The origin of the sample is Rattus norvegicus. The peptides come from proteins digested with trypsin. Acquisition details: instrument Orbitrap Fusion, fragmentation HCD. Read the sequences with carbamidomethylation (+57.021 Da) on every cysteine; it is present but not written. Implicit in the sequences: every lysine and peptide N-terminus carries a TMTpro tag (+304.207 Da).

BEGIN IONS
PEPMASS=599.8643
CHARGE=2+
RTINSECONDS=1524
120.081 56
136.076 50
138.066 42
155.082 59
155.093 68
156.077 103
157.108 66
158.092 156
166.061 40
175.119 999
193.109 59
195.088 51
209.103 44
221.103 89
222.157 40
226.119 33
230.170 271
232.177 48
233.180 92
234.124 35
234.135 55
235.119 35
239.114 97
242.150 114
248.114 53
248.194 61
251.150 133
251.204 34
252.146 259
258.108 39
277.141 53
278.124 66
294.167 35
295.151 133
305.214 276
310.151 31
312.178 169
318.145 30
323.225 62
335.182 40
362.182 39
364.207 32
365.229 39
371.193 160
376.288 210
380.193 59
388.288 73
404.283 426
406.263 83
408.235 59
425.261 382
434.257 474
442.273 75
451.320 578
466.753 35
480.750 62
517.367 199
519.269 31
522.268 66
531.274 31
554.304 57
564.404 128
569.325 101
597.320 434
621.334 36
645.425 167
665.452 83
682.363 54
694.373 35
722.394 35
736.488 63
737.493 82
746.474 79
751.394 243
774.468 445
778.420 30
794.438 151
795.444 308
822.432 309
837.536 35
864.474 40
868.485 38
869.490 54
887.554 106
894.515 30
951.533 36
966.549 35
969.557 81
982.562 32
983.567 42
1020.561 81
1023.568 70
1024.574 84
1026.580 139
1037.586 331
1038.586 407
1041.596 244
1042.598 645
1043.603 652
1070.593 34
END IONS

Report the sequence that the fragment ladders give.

With a charge of 2+, the precursor at m/z 599.8643 amounts to 1197.714 Da as a neutral molecule.

In the y series, reading runs from the C-terminus and begins at water plus a proton (19.018):
y1 175.119: +156.101 = R
y2 312.178: +137.059 = H
y3 425.261: +113.083 = L/I
y4 554.304: +129.043 = E
y5 682.363: +128.059 = Q
y6 795.444: +113.081 = L/I
End of the y ladder to MH+: 403.28 = V with the terminal +304.21

Starting from a proton (1.007), the b series reads from the N-terminus:
b1 404.283: +403.276 = V with the terminal +304.21
b2 517.367: +113.084 = L/I
b3 645.425: +128.058 = Q
b4 774.468: +129.043 = E
b5 887.554: +113.086 = L/I
From the end of the b ladder to the whole peptide (MH+, less water): 293.16 = a gap consistent with H + R

This spectrum was matched to VLQEIHR, which has a computed mass of 1197.715 Da. The mass differences alone cannot distinguish L from I.

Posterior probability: 0.99
Assignments:
157.108: y1-H2O
158.092: y1-NH3
175.119: y1
294.167: y2-H2O
295.151: y2-NH3
305.214: cleaved tag
312.178: y2
362.182: internal EIH-H2O
371.193: internal LQE
376.288: a1
380.193: internal EIH
404.283: b1
408.235: y3-NH3
425.261: y3
517.367: b2
554.304: y4
645.425: b3
682.363: y5
746.474: a4
774.468: b4
778.420: y6-NH3
795.444: y6
887.554: b5